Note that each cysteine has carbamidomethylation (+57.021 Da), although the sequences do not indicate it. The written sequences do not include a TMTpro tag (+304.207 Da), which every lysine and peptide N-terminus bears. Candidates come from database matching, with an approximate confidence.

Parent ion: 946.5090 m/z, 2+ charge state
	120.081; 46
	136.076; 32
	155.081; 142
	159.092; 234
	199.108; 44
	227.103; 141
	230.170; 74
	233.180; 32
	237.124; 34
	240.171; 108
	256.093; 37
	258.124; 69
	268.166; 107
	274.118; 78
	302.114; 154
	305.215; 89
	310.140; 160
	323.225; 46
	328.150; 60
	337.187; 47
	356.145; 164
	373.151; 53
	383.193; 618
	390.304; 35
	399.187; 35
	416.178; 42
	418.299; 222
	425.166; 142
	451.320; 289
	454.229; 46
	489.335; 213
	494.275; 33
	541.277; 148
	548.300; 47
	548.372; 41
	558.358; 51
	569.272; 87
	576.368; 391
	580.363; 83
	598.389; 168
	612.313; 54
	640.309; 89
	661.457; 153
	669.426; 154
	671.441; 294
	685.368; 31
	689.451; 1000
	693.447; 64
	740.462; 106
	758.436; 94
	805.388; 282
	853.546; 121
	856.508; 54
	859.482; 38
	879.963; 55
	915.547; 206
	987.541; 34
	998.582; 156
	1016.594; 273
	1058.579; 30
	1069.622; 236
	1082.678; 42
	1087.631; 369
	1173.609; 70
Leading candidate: LASLPETAPGIDWAF
Est. probability: 0.99
Modified residues: only the fixed ones; Precursor mass error: -0.9 ppm; Explained intensity: 71%; Cleavages seen: 8 of 14; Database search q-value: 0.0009; Species: Python bivittatus; Peptide ends: one end was not made by the enzyme
Fragment matches:
| m/z | ion |
|---|---|
| 120.081 | immonium F |
| 155.081 | internal PG |
| 159.092 | immonium W |
| 199.108 | internal PE-CO |
| 227.103 | internal PE |
| 237.124 | y2 |
| 258.124 | internal WA |
| 268.166 | internal PGI |
| 274.118 | internal DW-CO |
| 302.114 | internal DW |
| 305.215 | intact tag |
| 310.140 | internal PET-H2O |
| 328.150 | internal PET |
| 373.151 | internal DWA |
| 383.193 | internal PGID |
| 390.304 | a1 |
| 399.187 | internal PETA |
| 418.299 | b1 |
| 489.335 | b2 |
| 548.372 | a3 |
| 558.358 | b3-H2O |
| 569.272 | internal PGIDW |
| 576.368 | b3 |
| 640.309 | internal PGIDWA |
| 661.457 | a4 |
| 671.441 | b4-H2O |
| 689.451 | b4 |
| 805.388 | y7 |
| 915.547 | b6 |
| 998.582 | b7-H2O |
| 1016.594 | b7 |
| 1069.622 | b8-H2O |
| 1087.631 | b8 |

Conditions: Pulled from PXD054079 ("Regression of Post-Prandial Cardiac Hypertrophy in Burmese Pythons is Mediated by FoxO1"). organism=Python bivittatus. The sample: material: heart ventricle tissue; mixed: pooled feeding timepoints (TMT multiplex). Peptides were generated by digestion with trypsin. Recorded on Q Exactive HF-X. Fragments with a clear isotope pattern were recalculated as singly charged ions.